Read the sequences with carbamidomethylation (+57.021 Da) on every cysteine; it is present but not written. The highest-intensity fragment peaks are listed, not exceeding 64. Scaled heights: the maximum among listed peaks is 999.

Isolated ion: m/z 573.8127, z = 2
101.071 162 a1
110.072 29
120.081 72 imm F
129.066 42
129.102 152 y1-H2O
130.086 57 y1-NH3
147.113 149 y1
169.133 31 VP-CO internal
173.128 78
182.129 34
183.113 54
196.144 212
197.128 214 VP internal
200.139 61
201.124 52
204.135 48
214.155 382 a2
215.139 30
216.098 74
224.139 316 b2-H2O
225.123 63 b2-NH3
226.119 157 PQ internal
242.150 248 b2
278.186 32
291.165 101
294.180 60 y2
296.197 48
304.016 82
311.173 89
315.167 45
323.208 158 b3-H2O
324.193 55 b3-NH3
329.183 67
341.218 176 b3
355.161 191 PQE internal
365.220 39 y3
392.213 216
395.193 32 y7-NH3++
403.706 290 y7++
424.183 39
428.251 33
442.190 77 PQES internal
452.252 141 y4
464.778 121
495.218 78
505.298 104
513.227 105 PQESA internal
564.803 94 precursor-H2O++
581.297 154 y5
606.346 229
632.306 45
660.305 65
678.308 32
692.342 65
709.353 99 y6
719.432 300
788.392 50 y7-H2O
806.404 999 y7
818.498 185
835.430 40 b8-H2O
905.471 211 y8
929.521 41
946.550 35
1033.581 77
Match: QLVPQESAFK (secure, 99%)
Modified residues: none
Calculated monoisotopic mass: 1145.6081 Da
Precursor error: +2.4 ppm
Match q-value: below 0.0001
Protein match: DNA topoisomerase 1 (topA, A0AAI8MMP3)
Location: 503-512
Species: Helicobacter cinaedi
Observed mass: 1145.611 Da
Residues whose order the peaks leave open: Q1-L2

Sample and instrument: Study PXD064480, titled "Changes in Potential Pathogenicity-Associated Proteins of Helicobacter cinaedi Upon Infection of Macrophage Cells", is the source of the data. The biological source of the sample is Helicobacter cinaedi CCUG 18818 = ATCC BAA-847. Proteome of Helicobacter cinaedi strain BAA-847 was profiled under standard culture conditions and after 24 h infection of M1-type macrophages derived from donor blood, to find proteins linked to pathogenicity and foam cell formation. The sample: strain: ATCC BAA-847. Digestion of the proteins employed trypsin. Spectra from Q Exactive HF.